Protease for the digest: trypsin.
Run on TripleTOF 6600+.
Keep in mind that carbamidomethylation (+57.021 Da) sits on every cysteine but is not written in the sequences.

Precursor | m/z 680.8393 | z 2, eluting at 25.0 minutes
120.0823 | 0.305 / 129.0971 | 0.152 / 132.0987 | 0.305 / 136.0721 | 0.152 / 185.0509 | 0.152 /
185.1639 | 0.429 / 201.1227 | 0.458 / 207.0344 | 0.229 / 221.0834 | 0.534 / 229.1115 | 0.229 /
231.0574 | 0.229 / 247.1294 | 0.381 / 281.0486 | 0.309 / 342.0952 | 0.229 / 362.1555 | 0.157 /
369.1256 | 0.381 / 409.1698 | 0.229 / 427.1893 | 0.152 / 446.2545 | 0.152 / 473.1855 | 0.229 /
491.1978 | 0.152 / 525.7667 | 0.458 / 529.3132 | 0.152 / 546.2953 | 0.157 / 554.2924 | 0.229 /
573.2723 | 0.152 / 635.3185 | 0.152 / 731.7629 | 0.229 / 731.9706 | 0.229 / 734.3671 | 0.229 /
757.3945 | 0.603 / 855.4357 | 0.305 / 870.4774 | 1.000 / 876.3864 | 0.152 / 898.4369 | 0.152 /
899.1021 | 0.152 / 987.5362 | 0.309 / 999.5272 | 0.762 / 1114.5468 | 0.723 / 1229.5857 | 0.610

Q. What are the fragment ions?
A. 247.13 -> y2 +DI, 362.16 -> y3 +D, 491.20 -> y4 +E, 757.39 -> b6, 870.48 -> b7 +I, 999.53 -> b8 +E, 1114.55 -> b9 +D, 1229.59 -> b10 +D, 473.19 -> y4-H2O, 554.29 -> b5-NH3

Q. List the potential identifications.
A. KLNSQWIEDDI (prob. 0.99)

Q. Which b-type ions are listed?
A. b6, b7, b8, b9 and b10.

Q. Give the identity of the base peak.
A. The peak at m/z 870.4774 comes from b7, that is, the first 7 residues (KLNSQWI), charge 1+.

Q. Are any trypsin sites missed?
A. Total missed: 1 (after K1).

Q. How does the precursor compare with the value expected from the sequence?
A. The m/z should be 680.8408 in theory, so the error is -2.2 ppm.